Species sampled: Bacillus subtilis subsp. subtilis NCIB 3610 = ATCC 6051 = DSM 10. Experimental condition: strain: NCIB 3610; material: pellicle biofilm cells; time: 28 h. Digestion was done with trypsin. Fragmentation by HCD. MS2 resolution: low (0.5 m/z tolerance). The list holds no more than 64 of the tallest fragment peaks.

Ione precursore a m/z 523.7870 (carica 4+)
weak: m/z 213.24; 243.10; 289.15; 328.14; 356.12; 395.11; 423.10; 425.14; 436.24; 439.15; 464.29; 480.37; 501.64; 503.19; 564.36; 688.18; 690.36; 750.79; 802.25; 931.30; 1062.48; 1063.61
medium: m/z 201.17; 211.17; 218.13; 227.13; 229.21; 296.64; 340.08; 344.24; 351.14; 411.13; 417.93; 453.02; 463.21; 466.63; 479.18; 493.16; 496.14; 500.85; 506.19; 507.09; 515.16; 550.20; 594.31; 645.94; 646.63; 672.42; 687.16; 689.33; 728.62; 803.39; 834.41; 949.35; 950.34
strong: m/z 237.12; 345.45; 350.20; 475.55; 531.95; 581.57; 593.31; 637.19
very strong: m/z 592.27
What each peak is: y2 at 218.13, b2 at 237.12, y3 at 289.15, b5(2+) at 296.64, y6(2+) at 344.24, b6(2+) at 345.45, b3 at 350.20, b3 iso1 at 351.14, y4 at 436.24, b4 at 463.21, b4 iso1 at 464.29, y9(2+) at 531.95, y5 at 550.20, a5 at 564.36, y10(2+) or y15(3+) at 581.57, b5 at 592.27, b5 iso1 at 593.31, y11(2+) at 645.94, y6 at 687.16, y6 iso1 at 688.18, b6 at 689.33, b6 iso1 at 690.36, y13(2+) at 750.79, y7 at 834.41, y8 at 949.35, y9 at 1062.48
Best hit: VHLIEPLEVIDFHNFAAK [almost certain, 99%]
Modified residues: none | Formula: C99H150N24O26 | Error: +1.7 ppm | Bonds covered: 14 of 17 | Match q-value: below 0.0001 | Stretches of unproven order: V1-H2, E8-V9, A17-K18